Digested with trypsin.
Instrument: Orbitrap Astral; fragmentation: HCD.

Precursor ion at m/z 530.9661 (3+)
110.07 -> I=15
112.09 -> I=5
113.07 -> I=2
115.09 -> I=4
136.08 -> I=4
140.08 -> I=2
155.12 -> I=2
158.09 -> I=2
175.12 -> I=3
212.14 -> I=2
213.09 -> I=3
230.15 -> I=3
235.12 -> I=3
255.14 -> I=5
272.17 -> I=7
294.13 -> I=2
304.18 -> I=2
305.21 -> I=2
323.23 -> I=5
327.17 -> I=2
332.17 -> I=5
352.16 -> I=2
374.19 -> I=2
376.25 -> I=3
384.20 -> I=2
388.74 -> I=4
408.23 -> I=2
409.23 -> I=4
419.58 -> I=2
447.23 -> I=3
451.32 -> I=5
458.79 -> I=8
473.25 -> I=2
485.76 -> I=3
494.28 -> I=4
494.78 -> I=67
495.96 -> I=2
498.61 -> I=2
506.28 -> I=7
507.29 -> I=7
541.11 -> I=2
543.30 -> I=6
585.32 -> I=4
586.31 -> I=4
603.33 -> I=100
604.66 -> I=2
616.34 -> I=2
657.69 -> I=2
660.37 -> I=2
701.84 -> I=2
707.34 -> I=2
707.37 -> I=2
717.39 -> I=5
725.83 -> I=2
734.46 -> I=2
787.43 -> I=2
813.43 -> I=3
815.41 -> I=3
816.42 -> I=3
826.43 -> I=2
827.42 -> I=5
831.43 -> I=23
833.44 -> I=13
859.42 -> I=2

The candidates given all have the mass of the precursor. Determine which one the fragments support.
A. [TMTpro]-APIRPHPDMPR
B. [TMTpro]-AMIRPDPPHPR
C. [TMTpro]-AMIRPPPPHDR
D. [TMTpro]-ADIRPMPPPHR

B

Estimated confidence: 0.99
Ion assignments:
| m/z | ion |
|---|---|
| 110.07 | imm(H) |
| 112.09 | imm(R-NH3) |
| 158.09 | y1-NH3 |
| 175.12 | y1 |
| 213.09 | internal PD |
| 235.12 | internal PH |
| 255.14 | y2-NH3 |
| 272.17 | y2 |
| 305.21 | cleaved tag |
| 332.17 | internal PPH |
| 376.25 | b1 |
| 388.74 | b4 2+ |
| 409.23 | y3 |
| 494.78 | b6 2+ |
| 506.28 | y4 |
| 507.29 | b2 |
| 543.30 | b7 2+ |
| 586.31 | y5-NH3 |
| 603.33 | y5 |
| 660.37 | b9 2+ |
| 815.41 | y7 |